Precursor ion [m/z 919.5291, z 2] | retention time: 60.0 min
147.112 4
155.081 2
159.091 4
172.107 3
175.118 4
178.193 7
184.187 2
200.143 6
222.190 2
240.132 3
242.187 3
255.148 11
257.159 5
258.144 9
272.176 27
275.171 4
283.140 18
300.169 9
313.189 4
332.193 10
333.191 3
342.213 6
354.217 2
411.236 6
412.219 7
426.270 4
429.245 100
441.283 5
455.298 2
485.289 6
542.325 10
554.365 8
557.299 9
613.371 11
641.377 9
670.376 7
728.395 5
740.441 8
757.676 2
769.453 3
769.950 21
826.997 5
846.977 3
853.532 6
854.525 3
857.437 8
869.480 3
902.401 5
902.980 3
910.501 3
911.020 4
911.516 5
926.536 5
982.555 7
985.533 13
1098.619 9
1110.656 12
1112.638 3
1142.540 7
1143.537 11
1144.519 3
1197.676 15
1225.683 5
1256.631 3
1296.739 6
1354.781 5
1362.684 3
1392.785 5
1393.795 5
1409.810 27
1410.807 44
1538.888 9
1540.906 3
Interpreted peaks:
147.112 y1+
275.171 y2+
332.193 y3+
429.245 y4+
542.325 y5+
613.371 y6+
728.395 y7+
857.437 y8+
985.533 y9+
1098.619 y10+
1197.676 y11+
1410.807 y14+
1538.888 y15+
769.950 y15++
300.169 b2+
485.289 b4+
641.377 b6+
740.441 b7+
853.532 b8+
1110.656 b10+
1225.683 b11+
1296.739 b12+
1409.810 b13+
257.159 y2-H2O+
258.144 y2-NH3+
412.219 y4-NH3+
1393.795 y14-NH3+
411.236 b3-NH3+
1392.785 b13-NH3+
272.176 a2+
911.020 p-NH3++
155.081 internal-PG
242.187 internal-LK
283.140 internal-PGQ
313.189 internal-GGVV
342.213 internal-KGGV
159.091 immonium W
911.516 p-NH3++ iso1
Candidate sequences:
- WLKGGVVLKEDALPGQK [99%]
PTMs: none; Explained intensity: 74%; Bond coverage: 14 of 16; Protein: Basigin (BSG, P35613); Residues: 171-187; Order not fixed by the main ion series: W1-L2, G5-V6

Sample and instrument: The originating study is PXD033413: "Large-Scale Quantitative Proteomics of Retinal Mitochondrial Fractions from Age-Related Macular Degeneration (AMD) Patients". Sample source (organism): Homo sapiens. Recorded for this sample: material: retinal pigment epithelium, organelle-enriched fraction; clinical group: no AMD (Minnesota Grading System stage 1). Proteolytic enzyme: trypsin. Instrument = Orbitrap Fusion Lumos.